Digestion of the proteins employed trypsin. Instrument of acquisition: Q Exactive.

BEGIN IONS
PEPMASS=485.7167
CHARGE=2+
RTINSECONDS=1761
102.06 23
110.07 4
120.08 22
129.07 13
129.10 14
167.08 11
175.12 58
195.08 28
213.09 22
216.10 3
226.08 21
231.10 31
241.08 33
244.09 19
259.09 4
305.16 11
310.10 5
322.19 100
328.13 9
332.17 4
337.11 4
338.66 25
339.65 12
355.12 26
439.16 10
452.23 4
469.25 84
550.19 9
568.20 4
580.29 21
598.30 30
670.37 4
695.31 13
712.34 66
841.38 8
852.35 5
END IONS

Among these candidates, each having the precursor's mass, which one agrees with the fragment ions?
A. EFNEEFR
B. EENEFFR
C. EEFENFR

Option B, EENEFFR.

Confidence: 0.99
Annotation:
102.06 → a1
120.08 → Imm-F
175.12 → y1
216.10 → int EN-28
226.08 → int EN-18
231.10 → a2
241.08 → b2-18
244.09 → int EN
259.09 → b2
305.16 → y2-17
322.19 → y2
355.12 → b3-18
452.23 → y3-17
469.25 → y3
580.29 → y4-18
598.30 → y4
695.31 → y5-17
712.34 → y5
841.38 → y6